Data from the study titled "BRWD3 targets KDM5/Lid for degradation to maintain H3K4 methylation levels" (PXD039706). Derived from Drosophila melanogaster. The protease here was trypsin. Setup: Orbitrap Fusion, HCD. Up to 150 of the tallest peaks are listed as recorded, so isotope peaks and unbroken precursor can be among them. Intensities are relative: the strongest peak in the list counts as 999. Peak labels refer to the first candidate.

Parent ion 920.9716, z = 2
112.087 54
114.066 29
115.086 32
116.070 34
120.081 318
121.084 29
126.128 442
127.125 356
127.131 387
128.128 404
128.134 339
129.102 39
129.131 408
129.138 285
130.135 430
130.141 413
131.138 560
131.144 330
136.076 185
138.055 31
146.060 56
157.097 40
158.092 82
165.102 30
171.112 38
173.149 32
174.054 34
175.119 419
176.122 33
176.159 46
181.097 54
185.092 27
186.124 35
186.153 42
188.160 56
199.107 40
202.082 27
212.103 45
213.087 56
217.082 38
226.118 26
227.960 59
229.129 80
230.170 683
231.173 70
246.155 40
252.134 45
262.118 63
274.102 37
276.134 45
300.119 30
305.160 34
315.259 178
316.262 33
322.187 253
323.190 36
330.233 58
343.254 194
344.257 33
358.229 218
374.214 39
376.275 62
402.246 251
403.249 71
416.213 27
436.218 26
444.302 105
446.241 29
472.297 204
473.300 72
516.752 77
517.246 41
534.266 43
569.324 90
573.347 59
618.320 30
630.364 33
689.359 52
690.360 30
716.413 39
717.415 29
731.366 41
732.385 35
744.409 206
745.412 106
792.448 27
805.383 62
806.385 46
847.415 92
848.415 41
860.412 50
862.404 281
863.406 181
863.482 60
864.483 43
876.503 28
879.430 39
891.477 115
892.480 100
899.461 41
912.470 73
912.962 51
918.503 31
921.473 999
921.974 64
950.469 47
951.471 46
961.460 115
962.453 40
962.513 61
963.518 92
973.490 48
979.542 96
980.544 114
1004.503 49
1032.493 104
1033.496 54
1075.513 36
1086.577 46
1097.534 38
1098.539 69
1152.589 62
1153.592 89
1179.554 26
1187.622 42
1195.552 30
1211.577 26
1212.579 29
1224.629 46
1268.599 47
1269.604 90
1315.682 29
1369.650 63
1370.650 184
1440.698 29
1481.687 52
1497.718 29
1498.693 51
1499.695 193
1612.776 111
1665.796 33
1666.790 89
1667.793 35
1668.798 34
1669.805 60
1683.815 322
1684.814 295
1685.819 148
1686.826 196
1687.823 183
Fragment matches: 112.087 = R-NH3 immonium; 120.081 = F immonium; 121.084 = F immonium isotope; 126.128 = reporter; 127.125 = reporter; 127.131 = reporter; 128.128 = reporter; 128.134 = reporter; 129.131 = reporter; 129.138 = reporter; 130.135 = reporter; 130.141 = reporter; 131.138 = reporter; 131.144 = reporter; 158.092 = y1-NH3; 175.119 = y1; 176.122 = y1 isotope; 229.129 = y2-NH3; 230.170 = cleaved tag; 231.173 = cleaved tag isotope; 246.155 = y2; 274.102 = internal-SEG; 315.259 = a1; 316.262 = a1 isotope; 343.254 = b1; 344.257 = b1 isotope; 402.246 = y4; 403.249 = y4 isotope; 444.302 = a2; 472.297 = b2; 473.300 = b2 isotope; 573.347 = b3; 618.320 = y6; 630.364 = b4; 689.359 = y7; 690.360 = y7 isotope; 716.413 = a5; 717.415 = a5 isotope; 744.409 = b5; 745.412 = b5 isotope; 862.404 = y8-NH3; 863.406 = y8-NH3 isotope; 863.482 = a6; 864.483 = a6 isotope; 879.430 = y8; 891.477 = b6; 892.480 = b6 isotope; 950.469 = y9; 951.471 = y9 isotope; 962.513 = b7; 1097.534 = y10; 1152.589 = b8; 1211.577 = y11; 1212.579 = y11 isotope; 1268.599 = y12; 1369.650 = y13; 1498.693 = y14
Candidate sequences:
- [+229.1629]-LETGNFAW[+3.9949]ASEGVAR - very likely, 90%
Elemental formula: C78[13C]4H126N21[15N]O26 | Mass error: -1.7 ppm | Intensity explained: 56% | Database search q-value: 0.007 | Species: Drosophila melanogaster | Stretches of unproven order: S10-E11, G12-V13